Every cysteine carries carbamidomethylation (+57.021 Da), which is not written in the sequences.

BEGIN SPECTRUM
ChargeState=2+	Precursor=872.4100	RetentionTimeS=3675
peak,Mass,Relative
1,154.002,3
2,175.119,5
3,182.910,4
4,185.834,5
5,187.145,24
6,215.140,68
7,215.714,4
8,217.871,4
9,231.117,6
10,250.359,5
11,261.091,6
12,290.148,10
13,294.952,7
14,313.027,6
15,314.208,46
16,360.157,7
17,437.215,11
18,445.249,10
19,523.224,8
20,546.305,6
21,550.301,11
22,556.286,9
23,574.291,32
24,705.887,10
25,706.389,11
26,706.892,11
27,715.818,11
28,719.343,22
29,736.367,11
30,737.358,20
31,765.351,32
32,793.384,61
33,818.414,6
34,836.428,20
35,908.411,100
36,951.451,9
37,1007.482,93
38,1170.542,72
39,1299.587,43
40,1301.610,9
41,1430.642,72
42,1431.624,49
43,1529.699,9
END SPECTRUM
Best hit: TLVMEYVDGGELFDR (confidence 90%)
Formula: C77H118N18O26S
Matched intensity: 79%
Bonds covered: 12 of 14
Protein: Myosin light chain kinase 3 (MYLK3, Q32MK0)
Organism: Homo sapiens
Observed mass: 1742.805 Da
Residues whose order the peaks leave open: T1-L2, G10-E11
Peaks accounted for:
175.12 → y1
187.15 → a2
215.14 → b2
231.12 → int. VM
261.09 → int. ME
290.15 → y2
314.21 → b3
360.16 → int. VME
437.22 → y3
445.25 → b4
523.22 → int. VMEY
550.30 → y4
556.29 → b5-H2O
574.29 → b5
715.82 → y12^2
719.34 → b6-H2O
736.37 → y6
737.36 → b6
765.35 → y13^2
793.38 → y7
818.41 → b7-H2O
836.43 → b7
908.41 → y8
951.45 → b8
1007.48 → y9
1170.54 → y10
1299.59 → y11
1529.70 → y13

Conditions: organism=Homo sapiens. Fragmented using HCD.